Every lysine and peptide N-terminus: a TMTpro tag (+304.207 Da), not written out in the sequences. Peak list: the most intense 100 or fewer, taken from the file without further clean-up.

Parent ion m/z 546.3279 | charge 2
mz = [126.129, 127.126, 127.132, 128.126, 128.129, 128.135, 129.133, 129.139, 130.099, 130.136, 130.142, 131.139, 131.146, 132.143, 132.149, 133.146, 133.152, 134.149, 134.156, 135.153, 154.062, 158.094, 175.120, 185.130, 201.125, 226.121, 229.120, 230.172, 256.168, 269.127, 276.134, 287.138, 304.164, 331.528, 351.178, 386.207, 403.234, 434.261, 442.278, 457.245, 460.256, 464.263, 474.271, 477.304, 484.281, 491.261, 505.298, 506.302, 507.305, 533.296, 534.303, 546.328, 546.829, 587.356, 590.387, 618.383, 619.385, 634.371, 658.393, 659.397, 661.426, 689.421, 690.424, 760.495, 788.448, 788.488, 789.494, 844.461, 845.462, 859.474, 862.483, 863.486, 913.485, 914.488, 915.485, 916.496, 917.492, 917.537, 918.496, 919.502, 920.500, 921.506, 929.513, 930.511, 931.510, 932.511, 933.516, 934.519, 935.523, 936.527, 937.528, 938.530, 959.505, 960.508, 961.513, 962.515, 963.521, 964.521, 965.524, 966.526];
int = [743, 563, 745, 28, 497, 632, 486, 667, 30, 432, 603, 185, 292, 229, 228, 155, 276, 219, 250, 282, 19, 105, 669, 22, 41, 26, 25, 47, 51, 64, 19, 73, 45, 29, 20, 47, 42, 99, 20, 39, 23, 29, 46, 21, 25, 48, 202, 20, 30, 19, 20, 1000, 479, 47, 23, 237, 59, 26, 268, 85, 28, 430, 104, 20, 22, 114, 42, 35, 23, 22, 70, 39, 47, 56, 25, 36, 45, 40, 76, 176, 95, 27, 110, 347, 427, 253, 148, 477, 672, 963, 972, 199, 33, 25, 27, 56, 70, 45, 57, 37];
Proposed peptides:
- EALAVER (99%)
Modified residues: only the fixed ones | Monoisotopic mass: 1090.6307 Da | Protein: Lon protease homolog, mitochondrial (Lonp1, Q8CGK3) | Organism: Mus musculus | Precursor neutral mass: 1090.641 Da
Peak labels:
126.129: tag reporter
127.126: tag reporter
127.132: tag reporter
128.126: tag reporter
128.129: tag reporter
128.135: tag reporter
129.133: tag reporter
129.139: tag reporter
130.136: tag reporter
130.142: tag reporter
131.139: tag reporter
131.146: tag reporter
132.143: tag reporter
132.149: tag reporter
133.146: tag reporter
133.152: tag reporter
134.149: tag reporter
134.156: tag reporter
135.153: tag reporter
158.094: y1-NH3
175.120: y1
256.168: ALA internal
287.138: y2-NH3
304.164: y2
386.207: y3-NH3
403.234: y3
434.261: b1
457.245: y4-NH3
474.271: y4
477.304: a2
505.298: b2
506.302: b2 isotope
546.328: precursor^2+
546.829: precursor^2+ isotope
587.356: y5
590.387: a3
618.383: b3
619.385: b3 isotope
658.393: y6
659.397: y6 isotope
661.426: a4
689.421: b4
690.424: b4 isotope
760.495: a5
788.488: b5
789.494: b5 isotope
917.537: b6

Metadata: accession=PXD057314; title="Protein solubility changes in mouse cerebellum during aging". The material is from Mus musculus. Sample conditions: run type: fraction series; material: cerebellum; fraction: 42. Protein digestion was performed with trypsin. Which instrument and fragmentation? Orbitrap Exploris 480 and HCD.